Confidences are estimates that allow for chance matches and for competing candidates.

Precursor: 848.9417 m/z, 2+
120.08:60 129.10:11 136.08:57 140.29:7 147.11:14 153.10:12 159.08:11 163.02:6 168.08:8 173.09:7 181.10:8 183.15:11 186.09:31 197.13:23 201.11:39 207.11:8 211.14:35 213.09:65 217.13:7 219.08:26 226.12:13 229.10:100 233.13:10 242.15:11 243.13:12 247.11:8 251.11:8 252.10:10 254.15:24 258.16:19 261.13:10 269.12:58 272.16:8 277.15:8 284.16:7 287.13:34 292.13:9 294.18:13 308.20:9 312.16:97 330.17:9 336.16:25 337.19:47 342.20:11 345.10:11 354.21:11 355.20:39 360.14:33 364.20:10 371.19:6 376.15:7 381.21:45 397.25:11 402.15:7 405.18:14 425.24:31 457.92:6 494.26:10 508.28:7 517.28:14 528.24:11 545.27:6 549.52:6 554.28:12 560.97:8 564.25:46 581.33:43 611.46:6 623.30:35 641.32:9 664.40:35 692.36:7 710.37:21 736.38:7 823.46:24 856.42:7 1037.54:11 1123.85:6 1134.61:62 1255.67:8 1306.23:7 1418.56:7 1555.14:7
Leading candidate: QGTLYPDVIESISFK
Assignment confidence: near certain, 99%
Mods: none
Calculated monoisotopic mass: 1695.8720 Da
Precursor error: -1.8 ppm
Share of listed intensity explained: 44%
Backbone bonds with an ion: 10 of 14
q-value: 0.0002
Protein: GMP synthase [glutamine-hydrolyzing] (GUA1, P38625)
Residues: 335-349
Species: Saccharomyces cerevisiae
Measured neutral mass: 1695.869 Da
Specificity: one end was not made by the enzyme
Order taken from the database: Q1-G2, L4-Y5, D7-V8, S11-I12
Assignments: y1 = 147.11; y2 = 294.18; y3 = 381.21; y5 = 581.33; y6 = 710.37; y7 = 823.46; y9 = 1037.54; y10 = 1134.61; b2 = 186.09; b3 = 287.13; y1-H2O = 129.10; y2-NH3 = 277.15; y6-H2O = 692.36; b2-H2O = 168.08; b3-H2O = 269.12; b5-H2O = 545.27; b8-H2O = 856.42; GTL-H2O internal = 254.15; GTL internal = 272.16; PDV internal = 312.16; IES internal = 330.17; VIE internal = 342.20; YPD internal = 376.15; PDVI internal = 425.24; PDVIE internal = 554.28; PDVIES internal = 641.32; imm F = 120.08; imm Y = 136.08

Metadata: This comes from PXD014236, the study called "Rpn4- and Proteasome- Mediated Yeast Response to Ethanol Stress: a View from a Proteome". The origin of the sample is Saccharomyces cerevisiae. Cells lysed by sonication in ProteaseMAX, reduced, alkylated, trypsin digested, desalted on Oasis HLB. Nano LC C18 (120 min gradient) on Q Exactive HF, DDA top 15. Digestion: trypsin. Which instrument? Q Exactive HF.